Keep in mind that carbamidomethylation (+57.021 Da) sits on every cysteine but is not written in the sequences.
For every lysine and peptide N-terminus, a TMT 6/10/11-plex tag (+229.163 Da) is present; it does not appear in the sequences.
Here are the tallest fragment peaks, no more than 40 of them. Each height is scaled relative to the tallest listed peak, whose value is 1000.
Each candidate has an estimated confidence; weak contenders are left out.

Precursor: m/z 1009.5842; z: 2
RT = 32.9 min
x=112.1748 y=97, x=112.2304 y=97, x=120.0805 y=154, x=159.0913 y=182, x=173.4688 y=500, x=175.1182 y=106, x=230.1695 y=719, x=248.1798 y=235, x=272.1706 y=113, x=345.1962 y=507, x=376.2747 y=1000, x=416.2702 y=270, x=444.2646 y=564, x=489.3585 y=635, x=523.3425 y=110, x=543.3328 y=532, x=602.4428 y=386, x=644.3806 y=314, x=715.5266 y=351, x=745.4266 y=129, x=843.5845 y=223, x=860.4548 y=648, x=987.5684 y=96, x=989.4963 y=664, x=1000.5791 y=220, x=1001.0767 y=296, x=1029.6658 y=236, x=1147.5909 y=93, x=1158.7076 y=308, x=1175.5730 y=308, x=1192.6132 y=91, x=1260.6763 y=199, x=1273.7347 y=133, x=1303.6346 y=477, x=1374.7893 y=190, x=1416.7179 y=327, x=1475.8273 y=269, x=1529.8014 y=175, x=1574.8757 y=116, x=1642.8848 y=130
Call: DVVTTDEWQLIIK
Estimated confidence: 0.99
Lower-ranked matches: nothing close
Elemental formula: C87[13C]8H154N18[15N]2O27; Error: +1.8 ppm; Protein's organism: Chaetomium thermophilum; Measured neutral mass: 2017.154 Da
Matched peaks:
376.2747	y1
489.3585	y2
602.4428	y3
715.5266	y4
843.5845	y5
1029.6658	y6
1158.7076	y7
1273.7347	y8
1374.7893	y9
1475.8273	y10
345.1962	b1
444.2646	b2
543.3328	b3
644.3806	b4
745.4266	b5
860.4548	b6
989.4963	b7
1175.5730	b8
1303.6346	b9
1416.7179	b10
1529.8014	b11
1642.8848	b12
416.2702	a2
1000.5791	p-H2O++
159.0913	imm(W)
230.1695	intact tag
1001.0767	p-H2O++ isotope

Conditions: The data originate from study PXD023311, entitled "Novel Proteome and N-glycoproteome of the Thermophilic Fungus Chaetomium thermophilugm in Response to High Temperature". Sample source (organism): Thermochaetoides thermophila. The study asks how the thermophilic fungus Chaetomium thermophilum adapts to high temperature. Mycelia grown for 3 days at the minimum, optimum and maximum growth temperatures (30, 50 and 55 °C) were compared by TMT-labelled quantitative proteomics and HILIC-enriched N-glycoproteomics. Recorded for this sample: strain: CGMCC 3.17990; material: mycelium; medium: CCM medium; time: 3 days growth; temperature: 30, 50 and 55 °C mixed in one TMT set; fraction: 18. Proteolysis was carried out with trypsin. The instrument in this experiment was Q Exactive Plus; ions were fragmented by HCD.